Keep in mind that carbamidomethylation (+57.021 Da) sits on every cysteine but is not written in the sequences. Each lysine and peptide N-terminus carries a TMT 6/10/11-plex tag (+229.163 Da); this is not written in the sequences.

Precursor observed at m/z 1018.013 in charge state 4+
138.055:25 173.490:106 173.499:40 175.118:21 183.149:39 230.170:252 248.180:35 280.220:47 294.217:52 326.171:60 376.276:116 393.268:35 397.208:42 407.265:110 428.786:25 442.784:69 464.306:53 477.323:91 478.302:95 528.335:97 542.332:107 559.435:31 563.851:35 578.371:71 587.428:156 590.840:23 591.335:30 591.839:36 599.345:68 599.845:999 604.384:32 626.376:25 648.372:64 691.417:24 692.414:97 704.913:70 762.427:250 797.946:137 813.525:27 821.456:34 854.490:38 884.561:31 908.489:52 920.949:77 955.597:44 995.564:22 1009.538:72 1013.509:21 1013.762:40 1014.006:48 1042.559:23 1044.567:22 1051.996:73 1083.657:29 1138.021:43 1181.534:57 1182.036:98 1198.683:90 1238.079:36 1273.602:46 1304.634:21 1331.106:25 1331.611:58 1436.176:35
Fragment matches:
230.170 whole tag
294.217 b1 2+
326.171 int. DPI
376.276 y1
397.208 int. PIDA
407.265 b3 2+
442.784 b4 2+
477.323 y2
478.302 b5 2+
542.332 b6 2+
559.435 a1
578.371 y3
587.428 b1
590.840 b7-H2O 2+
591.335 b7-NH3 2+
591.839 b7-NH3 2+ iso1
599.845 b7 2+
648.372 b8 2+
692.414 y4
704.913 b9 2+
762.427 b10 2+
797.946 b11 2+
813.525 b3
821.456 y5
854.490 b12 2+
884.561 b4
908.489 y6
920.949 y14 2+
955.597 b5
1009.538 y7
1013.509 prec-H2O 4+
1013.762 prec-NH3 4+
1014.006 prec-NH3 4+ iso1
1051.996 y16 2+
1083.657 b6
1138.021 y18 2+
1181.534 y19 2+
1182.036 y19 2+ iso1
1198.683 b7
1238.079 y20 2+
1273.602 y21 2+
1331.106 y22 2+
1331.611 y22 2+ iso1
1436.176 y24 2+
Proposed peptides:
1. KPEAAQDPIDALSGDFDRCPSTTETSENTTK, 99%
PTMs: only the fixed ones
Chemical formula: C163[13C]12H281N42[15N]3O63S
Monoisotopic mass: 4068.0202 Da
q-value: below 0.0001

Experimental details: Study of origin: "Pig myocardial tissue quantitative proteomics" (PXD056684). Sample species: Sus scrofa domesticus. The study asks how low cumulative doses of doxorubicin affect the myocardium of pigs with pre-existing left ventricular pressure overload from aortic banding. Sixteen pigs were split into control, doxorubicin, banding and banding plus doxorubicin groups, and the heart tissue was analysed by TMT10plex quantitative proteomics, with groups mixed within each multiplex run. Recorded for this sample: strain: Large White; material: myocardial tissue. For digestion, trypsin was used. Acquisition: HCD on Orbitrap Fusion.